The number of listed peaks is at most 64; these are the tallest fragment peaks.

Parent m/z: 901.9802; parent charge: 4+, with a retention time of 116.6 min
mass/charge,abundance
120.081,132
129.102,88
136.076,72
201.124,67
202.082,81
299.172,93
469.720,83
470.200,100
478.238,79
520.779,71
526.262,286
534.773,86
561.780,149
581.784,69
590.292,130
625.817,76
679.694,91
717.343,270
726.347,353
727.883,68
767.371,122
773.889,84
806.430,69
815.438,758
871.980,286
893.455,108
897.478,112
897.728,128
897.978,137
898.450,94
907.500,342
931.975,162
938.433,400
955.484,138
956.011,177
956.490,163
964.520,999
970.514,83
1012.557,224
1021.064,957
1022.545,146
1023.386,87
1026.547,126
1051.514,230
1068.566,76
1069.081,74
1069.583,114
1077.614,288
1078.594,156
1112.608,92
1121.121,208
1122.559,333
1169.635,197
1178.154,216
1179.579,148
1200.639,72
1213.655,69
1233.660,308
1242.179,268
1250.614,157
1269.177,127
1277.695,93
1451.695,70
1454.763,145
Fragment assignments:
- y13^2+, 815.438
- y14^2+, 871.980
- y15^2+, 907.500
- y16^2+, 964.520
- y17^2+, 1021.064
- y18^2+, 1077.614
- y19^2+, 1121.121
- y20^2+, 1178.154
- y21^2+, 1213.655
- y22^2+, 1242.179
- y23^2+, 1277.695
- b4, 470.200
- b7, 767.371
- b9, 938.433
- b9^2+, 469.720
- b10, 1051.514
- b10^2+, 526.262
- b11, 1122.559
- b11^2+, 561.780
- b12, 1179.579
- b12^2+, 590.292
- b13, 1250.614
- b13^2+, 625.817
- b15, 1451.695
- b15^2+, 726.347
- b19^2+, 931.975
- y13-H2O^2+, 806.430
- y16-NH3^2+, 956.011
- y17-NH3^2+, 1012.557
- y18-NH3^2+, 1069.081
- y19-NH3^2+, 1112.608
- y20-NH3^2+, 1169.635
- y22-NH3^2+, 1233.660
- y23-NH3^2+, 1269.177
- b12-NH3^2+, 581.784
- b15-H2O^2+, 717.343
- b16-H2O^2+, 773.889
- parent-H2O^4+, 897.478
- parent-NH3^4+, 897.728
- internal SI, 201.124
- internal NS, 202.082
- internal NLA, 299.172
- imm F, 120.081
- parent-NH3^4+ isotope, 897.978
- y18-NH3^2+ isotope, 1069.583
Likeliest peptide: TN[-17.0265]DRPSIGNLAGANSLLNALPEEVIQQTFNLRR
Reliability: very low, 35%
Competing matches: other [medium, 65%]
Observed mass: 3603.892 Da

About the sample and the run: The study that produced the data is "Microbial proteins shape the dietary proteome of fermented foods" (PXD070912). Sample conditions: material: tempeh; extract: SDS lysate, S-Trap tryptic peptides. Digestion protease: trypsin. Data were collected with HCD fragmentation on Orbitrap Exploris 480.